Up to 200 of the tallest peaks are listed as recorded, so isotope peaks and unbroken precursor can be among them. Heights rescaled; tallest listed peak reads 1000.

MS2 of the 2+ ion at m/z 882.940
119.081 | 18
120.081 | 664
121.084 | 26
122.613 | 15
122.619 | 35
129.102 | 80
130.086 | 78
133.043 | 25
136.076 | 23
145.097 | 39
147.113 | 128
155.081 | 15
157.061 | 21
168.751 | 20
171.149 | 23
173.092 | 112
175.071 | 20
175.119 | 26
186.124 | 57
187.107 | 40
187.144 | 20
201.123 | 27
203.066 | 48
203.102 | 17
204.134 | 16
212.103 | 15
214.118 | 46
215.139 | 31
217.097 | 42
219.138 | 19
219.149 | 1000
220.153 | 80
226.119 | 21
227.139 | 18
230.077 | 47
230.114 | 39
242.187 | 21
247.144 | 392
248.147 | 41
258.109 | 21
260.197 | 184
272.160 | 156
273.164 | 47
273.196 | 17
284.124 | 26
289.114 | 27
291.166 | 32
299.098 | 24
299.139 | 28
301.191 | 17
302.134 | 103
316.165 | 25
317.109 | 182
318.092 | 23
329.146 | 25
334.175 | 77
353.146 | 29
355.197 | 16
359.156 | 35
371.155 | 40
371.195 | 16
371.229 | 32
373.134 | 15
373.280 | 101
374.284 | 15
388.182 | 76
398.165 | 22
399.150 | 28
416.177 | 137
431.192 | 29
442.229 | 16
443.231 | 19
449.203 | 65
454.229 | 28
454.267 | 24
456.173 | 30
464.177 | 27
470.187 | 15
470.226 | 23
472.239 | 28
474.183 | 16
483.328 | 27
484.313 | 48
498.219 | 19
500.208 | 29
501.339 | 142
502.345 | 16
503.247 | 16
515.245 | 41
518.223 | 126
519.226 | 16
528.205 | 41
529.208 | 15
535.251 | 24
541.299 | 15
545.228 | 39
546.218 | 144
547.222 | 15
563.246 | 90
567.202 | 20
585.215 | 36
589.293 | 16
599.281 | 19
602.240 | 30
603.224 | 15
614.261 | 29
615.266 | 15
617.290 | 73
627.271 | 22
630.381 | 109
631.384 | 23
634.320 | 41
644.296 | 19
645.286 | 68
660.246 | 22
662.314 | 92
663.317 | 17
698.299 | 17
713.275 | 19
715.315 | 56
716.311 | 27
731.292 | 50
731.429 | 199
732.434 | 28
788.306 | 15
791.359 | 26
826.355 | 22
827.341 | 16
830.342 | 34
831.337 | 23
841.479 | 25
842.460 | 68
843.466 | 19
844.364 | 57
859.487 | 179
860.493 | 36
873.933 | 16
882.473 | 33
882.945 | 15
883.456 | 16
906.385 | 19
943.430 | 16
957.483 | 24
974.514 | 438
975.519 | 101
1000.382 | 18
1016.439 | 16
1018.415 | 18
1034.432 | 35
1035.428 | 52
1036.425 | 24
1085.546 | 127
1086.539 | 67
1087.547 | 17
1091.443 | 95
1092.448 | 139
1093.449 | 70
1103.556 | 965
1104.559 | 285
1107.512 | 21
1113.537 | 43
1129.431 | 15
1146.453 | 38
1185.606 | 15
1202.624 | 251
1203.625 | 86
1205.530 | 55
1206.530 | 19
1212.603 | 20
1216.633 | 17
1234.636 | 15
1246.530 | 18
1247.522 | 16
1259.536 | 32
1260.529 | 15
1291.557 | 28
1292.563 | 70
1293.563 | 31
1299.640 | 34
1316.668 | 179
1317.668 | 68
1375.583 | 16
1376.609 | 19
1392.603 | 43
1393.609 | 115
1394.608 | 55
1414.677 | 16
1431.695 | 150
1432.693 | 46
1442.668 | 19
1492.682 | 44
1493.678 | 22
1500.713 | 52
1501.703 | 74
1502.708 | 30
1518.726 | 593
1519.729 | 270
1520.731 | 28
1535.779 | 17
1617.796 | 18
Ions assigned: 120.081 is imm. F; 121.084 is imm. F 13C; 129.102 is y1-H2O; 130.086 is y1-NH3; 147.113 is y1; 175.071 is int. SD-CO; 186.124 is int. NV-CO; 187.107 is int. VS; 203.066 is int. SD; 212.103 is int. QT-H2O; 214.118 is int. NV; 219.149 is a2; 220.153 is a2 13C; 230.077 is int. DN; 230.114 is int. QT; 242.187 is y2-H2O; 247.144 is b2; 248.147 is b2 13C; 258.109 is int. EQ; 260.197 is y2; 284.124 is int. VSD-H2O; 299.098 is int. SDN-H2O; 302.134 is int. VSD; 316.165 is b3-H2O; 317.109 is int. SDN; 329.146 is int. DNV; 334.175 is b3; 359.156 is int. QTE; 371.195 is int. EQI; 373.134 is int. EDQ; 373.280 is y3; 374.284 is y3 13C; 416.177 is int. VSDN; 431.192 is b4-H2O; 449.203 is b4; 472.239 is int. TEQI; 474.183 is int. EDQT; 483.328 is y4-H2O; 484.313 is y4-NH3; 501.339 is y4; 502.345 is y4 13C; 535.251 is a5; 546.218 is b5-NH3; 547.222 is b5-NH3 13C; 563.246 is b5; 630.381 is y5; 631.384 is y5 13C; 634.320 is a6; 645.286 is b6-NH3; 662.314 is b6; 663.317 is b6 13C; 731.429 is y6; 732.434 is y6 13C; 791.359 is b7; 841.479 is y7-H2O; 842.460 is y7-NH3; 843.466 is y7-NH3 13C; 859.487 is y7; 860.493 is y7 13C; 873.933 is p-H2O++; 906.385 is b8; 957.483 is y8-NH3; 974.514 is y8; 975.519 is y8 13C; 1016.439 is b9-H2O; 1034.432 is b9; 1085.546 is y9-H2O; 1103.556 is y9; 1104.559 is y9 13C; 1185.606 is y10-NH3; 1202.624 is y10; 1203.625 is y10 13C; 1246.530 is b11-H2O; 1299.640 is y11-NH3; 1316.668 is y11; 1317.668 is y11 13C; 1414.677 is y12-NH3; 1431.695 is y12; 1432.693 is y12 13C; 1500.713 is y13-H2O; 1501.703 is y13-NH3; 1502.708 is y13-NH3 13C; 1518.726 is y13; 1519.729 is y13 13C; 1520.731 is y13 13C2; 1617.796 is y14
Best hit: FVSDNVEDQTEQILK
Posterior probability: 99%
Other contenders: -
Monoisotopic mass: 1763.8578 Da; Share of listed intensity explained: 71%; Bonds covered: 14 of 14; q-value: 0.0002; Neutral mass: 1763.865 Da; Order taken from the database: none
Probable second peptide in the scan: TAVVTSLGGFDTC(+57.02)YSGK, charge 2, m/z 881.92; its peaks: 173.092 is b2; 204.134 is y2; 272.160 is b3; 291.166 is y3; 371.229 is b4; 454.229 is y4; 614.261 is y5; 1091.443 is y10; 1291.557 is y12; 1392.603 is y13

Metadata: Sample details: organism: Brassica napus; material: rapeseed protein isolate; extract: alkaline extraction, acid precipitation, soluble at pH 7.2, ultrafiltration 3 kDa. Enzymatic digestion was performed using trypsin. Precursors were fragmented using HCD; instrument: Orbitrap Exploris 480.